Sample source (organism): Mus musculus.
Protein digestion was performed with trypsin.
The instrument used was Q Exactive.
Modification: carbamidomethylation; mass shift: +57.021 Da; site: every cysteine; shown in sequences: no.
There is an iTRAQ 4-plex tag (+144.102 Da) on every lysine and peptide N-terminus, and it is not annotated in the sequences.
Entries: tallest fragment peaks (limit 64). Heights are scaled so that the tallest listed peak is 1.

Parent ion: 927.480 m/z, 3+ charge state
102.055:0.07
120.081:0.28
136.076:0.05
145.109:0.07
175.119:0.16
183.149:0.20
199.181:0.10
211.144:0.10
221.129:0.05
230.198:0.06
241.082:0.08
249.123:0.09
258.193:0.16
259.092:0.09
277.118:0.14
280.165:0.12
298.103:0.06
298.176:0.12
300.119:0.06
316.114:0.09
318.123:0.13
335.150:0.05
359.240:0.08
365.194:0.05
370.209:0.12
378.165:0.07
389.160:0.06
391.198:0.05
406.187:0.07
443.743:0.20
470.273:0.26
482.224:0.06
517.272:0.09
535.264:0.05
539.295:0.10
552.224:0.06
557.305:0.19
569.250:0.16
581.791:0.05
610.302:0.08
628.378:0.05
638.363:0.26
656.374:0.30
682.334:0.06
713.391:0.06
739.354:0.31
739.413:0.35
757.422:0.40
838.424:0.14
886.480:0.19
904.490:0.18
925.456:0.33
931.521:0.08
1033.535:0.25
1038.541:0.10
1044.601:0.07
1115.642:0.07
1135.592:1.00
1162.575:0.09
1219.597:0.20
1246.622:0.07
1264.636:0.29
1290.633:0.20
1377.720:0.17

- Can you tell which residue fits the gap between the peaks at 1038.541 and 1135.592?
  The observed gap, 97.051, agrees with the residue mass of proline (P), 97.053.

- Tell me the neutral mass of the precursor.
  Result 2779.418 Da; calc: (m/z − 1.00728) × 3.

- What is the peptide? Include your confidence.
    LPDSVTFEEGALIEPLSVGIYACR, confident, 99%

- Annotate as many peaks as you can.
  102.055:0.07 [imm E]
120.081:0.28 [imm F]
136.076:0.05 [imm Y]
145.109:0.07 [cleaved tag]
175.119:0.16 [y1]
183.149:0.20 [internal-PL-28]
199.181:0.10 [?]
211.144:0.10 [internal-PL]
221.129:0.05 [internal-TF-28]
230.198:0.06 [a1]
241.082:0.08 [internal-EE-18]
249.123:0.09 [internal-TF]
258.193:0.16 [b1]
259.092:0.09 [internal-EE]
277.118:0.14 [internal-FE]
280.165:0.12 [internal-PLS-18]
298.103:0.06 [internal-EEG-18]
298.176:0.12 [internal-PLS]
300.119:0.06 [internal-PDS]
316.114:0.09 [internal-EEG]
318.123:0.13 [y2-17]
335.150:0.05 [y2]
359.240:0.08 [?]
365.194:0.05 [?]
370.209:0.12 [?]
378.165:0.07 [internal-TFE]
389.160:0.06 [y3-17]
391.198:0.05 [?]
406.187:0.07 [y3]
443.743:0.20 [?]
470.273:0.26 [b3]
482.224:0.06 [?]
517.272:0.09 [?]
535.264:0.05 [?]
539.295:0.10 [b4-18]
552.224:0.06 [y4-17]
557.305:0.19 [b4]
569.250:0.16 [y4]
581.791:0.05 [?]
610.302:0.08 [?]
628.378:0.05 [a5]
638.363:0.26 [b5-18]
656.374:0.30 [b5]
682.334:0.06 [y5]
713.391:0.06 [?]
739.354:0.31 [y6]
739.413:0.35 [b6-18]
757.422:0.40 [b6]
838.424:0.14 [y7]
886.480:0.19 [b7-18]
904.490:0.18 [b7]
925.456:0.33 [y8]
931.521:0.08 [?]
1033.535:0.25 [b8]
1038.541:0.10 [y9]
1044.601:0.07 [?]
1115.642:0.07 [?]
1135.592:1.00 [y10]
1162.575:0.09 [b9]
1219.597:0.20 [b10]
1246.622:0.07 [y11-18]
1264.636:0.29 [y11]
1290.633:0.20 [b11]
1377.720:0.17 [y12]

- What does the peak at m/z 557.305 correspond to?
  m/z 557.305, ion b4, the first 4 residues (LPDS), charge 1+.

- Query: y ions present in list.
  y1, y2, y3, y4, y5, y6, y7, y8, y9, y10, y11 and y12.